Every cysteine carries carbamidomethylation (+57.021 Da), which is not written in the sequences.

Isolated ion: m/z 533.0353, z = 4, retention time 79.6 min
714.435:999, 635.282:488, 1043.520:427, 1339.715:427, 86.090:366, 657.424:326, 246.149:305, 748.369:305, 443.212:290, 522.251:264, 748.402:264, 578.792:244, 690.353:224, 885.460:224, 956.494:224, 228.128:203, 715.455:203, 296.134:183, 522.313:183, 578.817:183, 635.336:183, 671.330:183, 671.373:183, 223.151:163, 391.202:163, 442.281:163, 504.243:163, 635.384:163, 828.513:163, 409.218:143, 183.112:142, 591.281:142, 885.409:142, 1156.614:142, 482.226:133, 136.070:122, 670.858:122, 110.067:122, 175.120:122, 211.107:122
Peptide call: LNYVEAVALISAHIMEEAR
Match probability: 99%
Theoretical neutral mass: 2128.0987 Da | Matched intensity: 48% | Source protein: Urease subunit alpha (ureA, P14916) | Protein positions: 30-48 | Precursor neutral mass: 2128.112 Da | Residues whose order the peaks leave open: L1-N2, V4-A6
Explained peaks:
y(1) 175.120
b(2)-NH3 211.107
b(2) 228.128
y(2) 246.149
SAH internal 296.134
b(3) 391.202
ISAH internal 409.218
y(7)²⁺ 443.212
y(4) 504.243
y(9)²⁺ 522.251
y(10)²⁺ 578.792
y(5) 635.282
y(11)²⁺ 635.336
y(12)²⁺ 670.858
b(6) 690.353
y(6) 748.369
y(7) 885.409
y(8) 956.494
y(9) 1043.520
y(10) 1156.614

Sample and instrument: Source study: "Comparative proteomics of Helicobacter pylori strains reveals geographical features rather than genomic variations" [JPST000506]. The sample: organism: Helicobacter pylori. For digestion, trypsin was used.